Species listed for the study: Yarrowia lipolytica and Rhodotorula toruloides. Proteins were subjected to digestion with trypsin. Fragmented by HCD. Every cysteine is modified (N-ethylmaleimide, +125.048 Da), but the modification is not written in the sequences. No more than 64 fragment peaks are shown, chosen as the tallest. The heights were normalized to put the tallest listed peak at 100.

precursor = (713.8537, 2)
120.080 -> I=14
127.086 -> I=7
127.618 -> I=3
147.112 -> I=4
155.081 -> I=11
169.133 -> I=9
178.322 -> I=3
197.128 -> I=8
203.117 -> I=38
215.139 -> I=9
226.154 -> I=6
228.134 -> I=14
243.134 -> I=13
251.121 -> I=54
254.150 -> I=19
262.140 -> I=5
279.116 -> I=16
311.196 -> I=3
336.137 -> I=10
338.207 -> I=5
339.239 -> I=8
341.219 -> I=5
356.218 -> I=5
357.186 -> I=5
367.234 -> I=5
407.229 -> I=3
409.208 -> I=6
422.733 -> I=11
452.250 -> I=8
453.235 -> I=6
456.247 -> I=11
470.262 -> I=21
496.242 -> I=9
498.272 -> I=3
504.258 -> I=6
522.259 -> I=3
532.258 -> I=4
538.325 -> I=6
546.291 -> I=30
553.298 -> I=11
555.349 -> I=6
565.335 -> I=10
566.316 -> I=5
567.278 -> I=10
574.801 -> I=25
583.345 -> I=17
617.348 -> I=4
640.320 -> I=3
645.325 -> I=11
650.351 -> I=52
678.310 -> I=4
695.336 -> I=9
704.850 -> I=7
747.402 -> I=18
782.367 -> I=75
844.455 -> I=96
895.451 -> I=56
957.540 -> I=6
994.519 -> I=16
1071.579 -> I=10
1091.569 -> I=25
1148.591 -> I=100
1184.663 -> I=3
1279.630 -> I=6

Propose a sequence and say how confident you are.
FMGPVISQASFDK (almost certain)

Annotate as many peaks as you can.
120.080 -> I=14 immonium F
127.086 -> I=7 GP-CO internal
127.618 -> I=3 unassigned
147.112 -> I=4 y1
155.081 -> I=11 GP internal
169.133 -> I=9 PV-CO internal
178.322 -> I=3 unassigned
197.128 -> I=8 PV internal
203.117 -> I=38 unassigned
215.139 -> I=9 unassigned
226.154 -> I=6 unassigned
228.134 -> I=14 unassigned
243.134 -> I=13 unassigned
251.121 -> I=54 a2
254.150 -> I=19 GPV internal
262.140 -> I=5 y2
279.116 -> I=16 b2
311.196 -> I=3 unassigned
336.137 -> I=10 b3
338.207 -> I=5 unassigned
339.239 -> I=8 unassigned
341.219 -> I=5 unassigned
356.218 -> I=5 unassigned
357.186 -> I=5 unassigned
367.234 -> I=5 GPVI internal
407.229 -> I=3 unassigned
409.208 -> I=6 y3
422.733 -> I=11 unassigned
452.250 -> I=8 unassigned
453.235 -> I=6 unassigned
456.247 -> I=11 unassigned
470.262 -> I=21 unassigned
496.242 -> I=9 y4
498.272 -> I=3 unassigned
504.258 -> I=6 unassigned
522.259 -> I=3 unassigned
532.258 -> I=4 b5
538.325 -> I=6 unassigned
546.291 -> I=30 y10(2+)
553.298 -> I=11 unassigned
555.349 -> I=6 unassigned
565.335 -> I=10 unassigned
566.316 -> I=5 unassigned
567.278 -> I=10 y5
574.801 -> I=25 y11(2+)
583.345 -> I=17 unassigned
617.348 -> I=4 unassigned
640.320 -> I=3 y12(2+)
645.325 -> I=11 unassigned
650.351 -> I=52 unassigned
678.310 -> I=4 y6-NH3
695.336 -> I=9 y6
704.850 -> I=7 precursor-H2O(2+)
747.402 -> I=18 unassigned
782.367 -> I=75 y7
844.455 -> I=96 unassigned
895.451 -> I=56 y8
957.540 -> I=6 unassigned
994.519 -> I=16 y9
1071.579 -> I=10 unassigned
1091.569 -> I=25 y10
1148.591 -> I=100 y11
1184.663 -> I=3 unassigned
1279.630 -> I=6 y12